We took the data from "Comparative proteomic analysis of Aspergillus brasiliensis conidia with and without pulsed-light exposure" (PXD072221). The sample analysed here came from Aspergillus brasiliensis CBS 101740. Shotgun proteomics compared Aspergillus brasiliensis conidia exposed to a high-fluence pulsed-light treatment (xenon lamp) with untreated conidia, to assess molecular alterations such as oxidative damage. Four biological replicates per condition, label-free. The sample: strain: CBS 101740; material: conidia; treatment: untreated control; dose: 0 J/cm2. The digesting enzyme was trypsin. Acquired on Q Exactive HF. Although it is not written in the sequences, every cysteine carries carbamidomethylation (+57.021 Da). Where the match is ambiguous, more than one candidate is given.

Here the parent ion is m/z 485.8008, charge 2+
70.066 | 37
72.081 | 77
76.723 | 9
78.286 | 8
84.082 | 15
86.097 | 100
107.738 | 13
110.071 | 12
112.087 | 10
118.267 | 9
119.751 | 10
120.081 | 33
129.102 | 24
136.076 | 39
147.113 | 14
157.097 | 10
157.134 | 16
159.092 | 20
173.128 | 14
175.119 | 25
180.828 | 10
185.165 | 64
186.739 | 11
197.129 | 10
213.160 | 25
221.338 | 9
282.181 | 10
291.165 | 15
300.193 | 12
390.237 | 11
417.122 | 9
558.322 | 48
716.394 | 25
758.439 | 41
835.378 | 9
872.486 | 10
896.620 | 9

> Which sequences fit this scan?
VLSLPAVGSK, 99%

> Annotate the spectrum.
70.066 P immonium, 72.081 V immonium, 84.082 K-NH3 immonium, 86.097 L/I immonium, 129.102 y1-H2O, 147.113 y1, 157.097 internal VG, 185.165 a2, 213.160 b2, 282.181 b3-H2O, 291.165 y3, 300.193 b3, 390.237 y4, 558.322 y6, 758.439 y8

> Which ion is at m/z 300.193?
Assignment for m/z 300.193: b3, i.e. the first 3 residues (VLS), charge 1+.

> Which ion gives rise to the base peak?
That peak, m/z 86.097, is L/I immonium: the immonium ion of leucine or isoleucine.

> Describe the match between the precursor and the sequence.
By calculation the m/z is 485.8002, which means an error of +1.2 ppm.

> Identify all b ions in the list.
b2 and b3.